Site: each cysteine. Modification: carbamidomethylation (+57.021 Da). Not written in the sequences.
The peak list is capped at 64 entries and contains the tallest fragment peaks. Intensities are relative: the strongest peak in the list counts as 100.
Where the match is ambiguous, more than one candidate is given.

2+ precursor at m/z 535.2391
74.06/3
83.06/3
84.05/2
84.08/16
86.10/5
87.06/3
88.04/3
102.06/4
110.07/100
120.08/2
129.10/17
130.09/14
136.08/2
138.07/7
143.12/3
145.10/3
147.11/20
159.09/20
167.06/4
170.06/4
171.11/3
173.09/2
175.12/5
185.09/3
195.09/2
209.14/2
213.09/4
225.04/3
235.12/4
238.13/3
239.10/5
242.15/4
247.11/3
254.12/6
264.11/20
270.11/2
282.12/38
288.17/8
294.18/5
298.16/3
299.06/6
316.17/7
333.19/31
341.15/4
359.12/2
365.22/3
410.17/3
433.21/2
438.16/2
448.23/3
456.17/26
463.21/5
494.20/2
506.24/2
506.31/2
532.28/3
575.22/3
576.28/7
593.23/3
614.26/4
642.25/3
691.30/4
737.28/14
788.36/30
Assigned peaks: 84.08 = K-NH3 immonium, 88.04 = D immonium, 110.07 = H immonium, 129.10 = y1-H2O, 130.09 = y1-NH3, 147.11 = y1, 159.09 = W immonium, 185.09 = int PD-CO, 195.09 = int GH, 213.09 = int PD, 235.12 = int HP, 254.12 = a3, 264.11 = b3-H2O, 270.11 = int PDG, 282.12 = b3, 316.17 = y2-NH3, 333.19 = y2, 341.15 = int PDGA, 359.12 = int DGAD, 448.23 = y3, 456.17 = int PDGAD, 463.21 = y8++, 494.20 = b5, 576.28 = y5, 642.25 = int PDGADW, 691.30 = y6, 737.28 = b8, 788.36 = y7
ID: SGHPDGADWK
Match confidence: 0.99
Modifications: none | Elemental formula: C46H64N14O16 | Intensity explained: 77% | Backbone bonds with an ion: 7 of 9 | Neutral mass: 1068.464 Da

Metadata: The digesting enzyme was trypsin. Which fragmentation method? HCD.